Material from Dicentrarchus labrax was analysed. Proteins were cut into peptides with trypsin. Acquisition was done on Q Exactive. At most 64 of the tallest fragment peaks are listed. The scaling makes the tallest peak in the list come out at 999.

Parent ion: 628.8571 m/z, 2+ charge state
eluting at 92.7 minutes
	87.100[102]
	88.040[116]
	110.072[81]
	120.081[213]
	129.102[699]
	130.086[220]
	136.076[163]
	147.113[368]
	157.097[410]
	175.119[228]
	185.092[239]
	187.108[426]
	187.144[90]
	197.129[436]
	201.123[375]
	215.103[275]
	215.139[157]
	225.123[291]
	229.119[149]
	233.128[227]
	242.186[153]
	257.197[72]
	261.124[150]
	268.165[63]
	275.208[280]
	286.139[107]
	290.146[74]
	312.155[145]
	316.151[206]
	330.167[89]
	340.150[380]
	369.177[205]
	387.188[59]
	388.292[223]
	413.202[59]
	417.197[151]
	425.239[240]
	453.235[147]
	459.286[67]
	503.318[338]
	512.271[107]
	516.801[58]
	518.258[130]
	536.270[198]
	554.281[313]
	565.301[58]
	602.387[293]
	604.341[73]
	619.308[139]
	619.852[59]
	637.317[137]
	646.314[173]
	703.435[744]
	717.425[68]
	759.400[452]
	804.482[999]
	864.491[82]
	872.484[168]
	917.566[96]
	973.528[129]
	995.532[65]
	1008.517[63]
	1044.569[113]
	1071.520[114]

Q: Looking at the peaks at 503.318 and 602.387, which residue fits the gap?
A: The residue matching the gap of 99.069 is valine (V), residue mass 99.068.

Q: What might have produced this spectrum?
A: {"(-17.03)-QLDLTTVDLKK": 0.99}

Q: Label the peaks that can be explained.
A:
| m/z | ion |
|---|---|
| 147.11 | y1 +K |
| 275.21 | y2 +K |
| 388.29 | y3 +L |
| 503.32 | y4 +D |
| 602.39 | y5 +V |
| 703.44 | y6 +T |
| 804.48 | y7 +T |
| 917.57 | y8 +L |
| 459.29 | y8^2 |
| 516.80 | y9^2 +D |
| 225.12 | b2 +(-17.03)-QL |
| 340.15 | b3 +D |
| 453.24 | b4 +L |
| 554.28 | b5 +T |
| 129.10 | y1-H2O |
| 130.09 | y1-NH3 |
| 257.20 | y2-H2O |
| 536.27 | b5-H2O |
| 637.32 | b6-H2O |
| 197.13 | a2 |
| 312.16 | a3 |
| 425.24 | a4 |
| 619.85 | precursor-H2O^2 |
| 187.11 | VD-CO internal |
| 187.14 | LT-CO internal |
| 201.12 | TV internal |
| 215.10 | VD internal |
| 215.14 | LT internal |
| 229.12 | LD internal |
| 242.19 | LK internal |
| 316.15 | TVD internal |
| 330.17 | DLT internal |
| 417.20 | TTVD internal |
| 88.04 | imm(D) |

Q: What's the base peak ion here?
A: m/z 804.482 is labelled y7, which refers to the last 7 residues (TTVDLKK), charge 1+.

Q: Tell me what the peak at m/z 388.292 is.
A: mz=388.292; ion=y3; description=the last 3 residues (LKK), charge 1+